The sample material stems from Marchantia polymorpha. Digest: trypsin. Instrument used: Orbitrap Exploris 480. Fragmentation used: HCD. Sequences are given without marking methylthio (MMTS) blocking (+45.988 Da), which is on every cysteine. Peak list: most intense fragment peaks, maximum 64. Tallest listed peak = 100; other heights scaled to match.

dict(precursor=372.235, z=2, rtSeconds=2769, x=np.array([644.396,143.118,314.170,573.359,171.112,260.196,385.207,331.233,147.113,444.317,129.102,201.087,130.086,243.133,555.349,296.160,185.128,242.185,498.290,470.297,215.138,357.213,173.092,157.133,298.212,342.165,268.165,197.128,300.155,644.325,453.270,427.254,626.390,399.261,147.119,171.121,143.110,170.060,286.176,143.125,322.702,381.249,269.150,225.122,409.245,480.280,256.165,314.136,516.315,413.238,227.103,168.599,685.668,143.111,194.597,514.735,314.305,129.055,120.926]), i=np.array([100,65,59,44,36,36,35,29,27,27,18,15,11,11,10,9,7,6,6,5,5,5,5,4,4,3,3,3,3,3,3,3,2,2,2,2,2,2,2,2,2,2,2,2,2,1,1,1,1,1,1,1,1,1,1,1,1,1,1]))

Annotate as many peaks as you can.
147.113 y1; 260.196 y2; 331.233 y3; 444.317 y4; 573.359 y5; 644.396 y6; 322.702 y6(2+); 171.112 b2; 300.155 b3; 413.238 b4; 129.102 y1-18; 130.086 y1-17; 242.185 y2-18; 555.349 y5-18; 626.390 y6-18; 143.118 a2; 157.133 LA-28 internal; 173.092 AE-28 internal; 185.128 LA internal; 201.087 AE internal; 215.138 EL-28 internal; 225.122 EL-18 internal; 243.133 EL internal; 296.160 AEL-18 internal; 298.212 LAL internal; 314.170 AEL internal; 385.207 AELA internal; 427.254 ELAL internal

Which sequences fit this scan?
VAELALK [high]

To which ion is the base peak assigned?
At m/z 644.396: y6, corresponding to the last 6 residues (AELALK), charge 1+.

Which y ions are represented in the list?
y1, y2, y3, y4, y5 and y6.